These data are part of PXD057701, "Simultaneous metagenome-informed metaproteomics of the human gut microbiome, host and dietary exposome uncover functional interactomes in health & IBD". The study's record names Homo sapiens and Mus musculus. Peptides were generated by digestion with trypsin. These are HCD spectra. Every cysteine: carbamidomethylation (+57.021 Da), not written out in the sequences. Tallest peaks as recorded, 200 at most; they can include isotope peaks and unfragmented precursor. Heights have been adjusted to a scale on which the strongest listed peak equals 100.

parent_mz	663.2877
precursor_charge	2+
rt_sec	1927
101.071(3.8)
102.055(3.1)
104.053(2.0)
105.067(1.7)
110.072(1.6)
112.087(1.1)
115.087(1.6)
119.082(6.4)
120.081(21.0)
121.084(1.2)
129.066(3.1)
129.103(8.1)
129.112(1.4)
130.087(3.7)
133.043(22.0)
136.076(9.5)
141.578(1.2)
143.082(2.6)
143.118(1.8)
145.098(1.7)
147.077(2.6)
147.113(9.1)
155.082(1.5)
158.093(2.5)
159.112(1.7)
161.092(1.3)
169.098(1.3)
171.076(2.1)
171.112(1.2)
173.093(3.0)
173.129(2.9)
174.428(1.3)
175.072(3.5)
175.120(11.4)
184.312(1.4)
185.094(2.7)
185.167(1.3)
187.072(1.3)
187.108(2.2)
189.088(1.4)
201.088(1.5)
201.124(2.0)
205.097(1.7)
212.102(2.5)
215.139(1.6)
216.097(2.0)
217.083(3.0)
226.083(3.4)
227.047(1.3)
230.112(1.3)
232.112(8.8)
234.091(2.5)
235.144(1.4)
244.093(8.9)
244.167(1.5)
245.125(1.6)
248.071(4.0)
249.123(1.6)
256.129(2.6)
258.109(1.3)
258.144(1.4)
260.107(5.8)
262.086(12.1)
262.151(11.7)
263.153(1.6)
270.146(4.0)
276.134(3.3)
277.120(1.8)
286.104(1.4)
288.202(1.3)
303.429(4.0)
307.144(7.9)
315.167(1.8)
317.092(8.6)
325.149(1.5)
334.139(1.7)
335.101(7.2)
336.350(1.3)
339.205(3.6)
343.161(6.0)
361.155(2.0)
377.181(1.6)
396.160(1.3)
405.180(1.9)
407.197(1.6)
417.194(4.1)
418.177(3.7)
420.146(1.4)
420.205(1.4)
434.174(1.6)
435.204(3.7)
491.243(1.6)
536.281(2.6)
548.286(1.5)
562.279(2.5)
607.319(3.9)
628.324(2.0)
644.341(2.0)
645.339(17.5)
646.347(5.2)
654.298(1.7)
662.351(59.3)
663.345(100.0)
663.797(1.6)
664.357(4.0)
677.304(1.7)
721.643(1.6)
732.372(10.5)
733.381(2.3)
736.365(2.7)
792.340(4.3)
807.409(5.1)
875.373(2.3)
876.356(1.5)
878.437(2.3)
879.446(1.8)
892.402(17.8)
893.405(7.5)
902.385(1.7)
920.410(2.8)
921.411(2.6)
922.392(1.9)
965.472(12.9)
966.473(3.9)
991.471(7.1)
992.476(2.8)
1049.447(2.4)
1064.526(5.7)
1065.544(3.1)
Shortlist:
- SSCVCSPLQCK (almost certain)
Modified residues: only the fixed ones
Theoretical neutral mass: 1324.5574 Da
Mass error: +2.6 ppm
Bonds covered: 9 of 10
Taxon: Mus musculus
Precursor neutral mass: 1324.561 Da
Cleavage: one end was not made by the enzyme
Interpreted peaks:
101.071: immonium Q
129.103: y1-H2O
130.087: y1-NH3
133.043: immonium C(cam)
147.077: a2
147.113: y1
175.072: b2
307.144: y2
317.092: b3-H2O
335.101: b3
339.205: int PLQ
417.194: y3-H2O
418.177: y3-NH3
434.174: b4
435.204: y3
548.286: y4
645.339: y5
646.347: y5 isotope
732.372: y6
733.381: y6 isotope
875.373: y7-NH3
892.402: y7
893.405: y7 isotope
991.471: y8
992.476: y8 isotope